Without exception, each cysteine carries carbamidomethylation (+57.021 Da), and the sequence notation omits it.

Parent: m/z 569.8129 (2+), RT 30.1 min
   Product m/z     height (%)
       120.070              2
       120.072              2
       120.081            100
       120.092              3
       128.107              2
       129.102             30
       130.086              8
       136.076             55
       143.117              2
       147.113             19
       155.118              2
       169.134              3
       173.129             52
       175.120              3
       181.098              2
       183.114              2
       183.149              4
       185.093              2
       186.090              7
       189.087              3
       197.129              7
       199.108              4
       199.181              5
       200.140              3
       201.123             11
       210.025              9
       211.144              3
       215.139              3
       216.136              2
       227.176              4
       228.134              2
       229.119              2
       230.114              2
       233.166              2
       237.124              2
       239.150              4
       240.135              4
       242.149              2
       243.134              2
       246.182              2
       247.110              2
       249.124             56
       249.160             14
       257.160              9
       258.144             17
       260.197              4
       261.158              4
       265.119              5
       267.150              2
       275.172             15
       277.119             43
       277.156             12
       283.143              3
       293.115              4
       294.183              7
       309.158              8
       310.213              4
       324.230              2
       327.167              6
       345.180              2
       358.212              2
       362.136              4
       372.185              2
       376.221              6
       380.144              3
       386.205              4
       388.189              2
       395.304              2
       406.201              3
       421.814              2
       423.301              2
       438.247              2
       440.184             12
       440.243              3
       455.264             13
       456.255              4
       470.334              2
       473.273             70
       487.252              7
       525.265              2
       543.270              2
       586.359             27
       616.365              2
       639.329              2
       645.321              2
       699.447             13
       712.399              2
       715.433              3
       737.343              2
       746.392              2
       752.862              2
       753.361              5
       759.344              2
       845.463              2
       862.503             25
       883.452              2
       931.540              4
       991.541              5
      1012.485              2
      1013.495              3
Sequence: FEYLLPTQK (confidence 99%)
Modified residues: none
Intensity explained: 72%
Backbone bonds with an ion: 8 of 8
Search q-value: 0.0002
Stretches of unproven order: none
Fragment assignments:
- immonium F, 120.081
- y1-H2O, 129.102
- y1-NH3, 130.086
- immonium Y, 136.076
- y1, 147.113
- internal PT-H2O, 181.098
- internal LP-CO, 183.149
- internal PT, 199.108
- internal LL-CO, 199.181
- internal LP, 211.144
- internal LL, 227.176
- y4-H2O 2+, 228.134
- internal TQ, 230.114
- a2, 249.124
- internal YL-CO, 249.160
- y2-H2O, 257.160
- y2-NH3, 258.144
- internal EY-CO, 265.119
- y2, 275.172
- b2, 277.119
- internal YL, 277.156
- internal EY, 293.115
- internal PTQ-H2O, 309.158
- internal LLP, 324.230
- internal PTQ, 327.167
- y3-H2O, 358.212
- y3, 376.221
- internal EYL-H2O, 388.189
- internal EYL, 406.201
- b3, 440.184
- y4-H2O, 455.264
- y4, 473.273
- y5, 586.359
- y6, 699.447
- y7, 862.503
- y8, 991.541

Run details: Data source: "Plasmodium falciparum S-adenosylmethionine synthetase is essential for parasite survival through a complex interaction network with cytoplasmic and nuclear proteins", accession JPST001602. Proteins were proteolysed with trypsin. Fragmentation used: HCD.